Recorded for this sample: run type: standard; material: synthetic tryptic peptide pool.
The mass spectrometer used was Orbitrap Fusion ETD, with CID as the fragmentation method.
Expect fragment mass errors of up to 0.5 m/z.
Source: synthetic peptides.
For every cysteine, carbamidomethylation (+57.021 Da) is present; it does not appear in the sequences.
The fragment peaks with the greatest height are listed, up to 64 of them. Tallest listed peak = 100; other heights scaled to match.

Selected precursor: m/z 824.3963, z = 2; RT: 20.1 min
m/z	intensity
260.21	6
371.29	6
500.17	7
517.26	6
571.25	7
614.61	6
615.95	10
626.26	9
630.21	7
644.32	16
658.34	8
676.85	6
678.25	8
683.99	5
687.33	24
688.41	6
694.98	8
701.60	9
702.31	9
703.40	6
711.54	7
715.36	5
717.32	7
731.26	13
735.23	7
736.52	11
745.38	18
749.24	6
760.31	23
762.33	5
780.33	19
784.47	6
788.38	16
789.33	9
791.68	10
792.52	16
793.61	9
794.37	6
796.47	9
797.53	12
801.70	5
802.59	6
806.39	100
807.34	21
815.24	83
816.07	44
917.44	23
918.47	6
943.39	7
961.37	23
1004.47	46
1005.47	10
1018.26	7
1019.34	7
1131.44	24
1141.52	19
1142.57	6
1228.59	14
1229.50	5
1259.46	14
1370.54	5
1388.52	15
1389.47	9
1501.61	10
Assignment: ASSSSHSSTEGLQELK (more likely than not) / ASSSSSHSTEGLQELK (less likely)
These differ by one swap of neighbours.
Precursor neutral mass: 1646.778 Da
Ion assignments, taking the likeliest candidate: {"260.21": "y2", "371.29": "y3-18", "500.17": "y4-17", "517.26": "y4", "626.26": "b7-18", "644.32": "b7", "658.34": "y12(2+)", "687.33": "y6", "688.41": "y6 iso1", "702.31": "y13(2+)", "731.26": "b8", "736.52": "y14-18(2+)", "745.38": "y14(2+)", "815.24": "parent-18(2+)", "917.44": "y8", "918.47": "y8 iso1", "943.39": "b10-18", "961.37": "b10", "1004.47": "y9", "1005.47": "y9 iso1", "1018.26": "b11", "1131.44": "b12", "1228.59": "y11", "1229.50": "y11 iso1", "1259.46": "b13", "1370.54": "b14-18", "1388.52": "b14", "1389.47": "b14 iso1", "1501.61": "b15"}